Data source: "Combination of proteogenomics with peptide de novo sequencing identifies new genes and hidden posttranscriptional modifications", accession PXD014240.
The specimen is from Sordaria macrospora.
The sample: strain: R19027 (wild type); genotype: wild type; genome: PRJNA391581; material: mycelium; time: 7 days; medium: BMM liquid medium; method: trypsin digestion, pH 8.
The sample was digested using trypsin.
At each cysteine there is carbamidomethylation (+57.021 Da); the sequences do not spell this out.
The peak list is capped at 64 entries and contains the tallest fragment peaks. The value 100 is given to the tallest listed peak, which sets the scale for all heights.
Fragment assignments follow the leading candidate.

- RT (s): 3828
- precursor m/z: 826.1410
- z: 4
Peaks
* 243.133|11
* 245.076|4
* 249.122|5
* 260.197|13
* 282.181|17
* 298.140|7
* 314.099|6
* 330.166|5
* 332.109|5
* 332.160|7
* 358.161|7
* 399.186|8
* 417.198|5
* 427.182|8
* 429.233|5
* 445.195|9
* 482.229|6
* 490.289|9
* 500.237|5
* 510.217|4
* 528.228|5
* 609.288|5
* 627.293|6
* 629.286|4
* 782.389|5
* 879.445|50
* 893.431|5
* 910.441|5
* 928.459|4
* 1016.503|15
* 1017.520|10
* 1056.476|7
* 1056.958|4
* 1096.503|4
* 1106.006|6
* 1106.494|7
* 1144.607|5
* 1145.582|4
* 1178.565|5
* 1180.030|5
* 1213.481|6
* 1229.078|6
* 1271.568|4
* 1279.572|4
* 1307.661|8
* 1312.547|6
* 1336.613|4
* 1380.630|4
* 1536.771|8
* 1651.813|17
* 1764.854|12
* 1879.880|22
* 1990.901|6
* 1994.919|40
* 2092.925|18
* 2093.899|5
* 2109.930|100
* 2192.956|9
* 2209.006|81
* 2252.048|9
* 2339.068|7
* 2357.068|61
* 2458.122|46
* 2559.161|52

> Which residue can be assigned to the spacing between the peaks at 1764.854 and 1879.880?
A residue mass of 115.027, that of aspartate (D), matches the observed gap of 115.026.

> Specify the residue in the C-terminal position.
It is lysine (K).

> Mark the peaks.
243.133 internal-LE | 245.076 internal-ED | 249.122 internal-TF | 260.197 y2 | 282.181 b3-18 | 314.099 internal-EDS-18 | 330.166 internal-SLE | 332.109 internal-EDS | 358.161 internal-LED | 417.198 internal-DSLT | 429.233 b4 | 445.195 internal-SLED | 490.289 y4 | 500.237 y8-17(2+) | 627.293 y15(3+) | 782.389 y6 | 879.445 y7 | 928.459 b9-18 | 1016.503 y8 | 1096.503 y18-17(2+) | 1144.607 y9 | 1229.078 y20(2+) | 1279.572 y21(2+) | 1536.771 y12 | 1764.854 y14 | 1879.880 y15 | 2092.925 y17-17 | 2109.930 y17 | 2209.006 y18 | 2339.068 y19-17

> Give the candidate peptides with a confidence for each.
1) VSLEDSLTTFVDDDNNTQYKHPYETEIK	0.99

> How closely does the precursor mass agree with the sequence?
By calculation the m/z is 826.1400, which means an error of +1.2 ppm.

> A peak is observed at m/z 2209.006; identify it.
That's y18 at m/z 2209.006, in other words the last 18 residues (VDDDNNTQYKHPYETEIK), charge 1+.

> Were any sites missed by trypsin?
The chain stayed uncut after K20, which makes 1.

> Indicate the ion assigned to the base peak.
Ion y17 is the peak at m/z 2109.930: the last 17 residues (DDDNNTQYKHPYETEIK), charge 1+.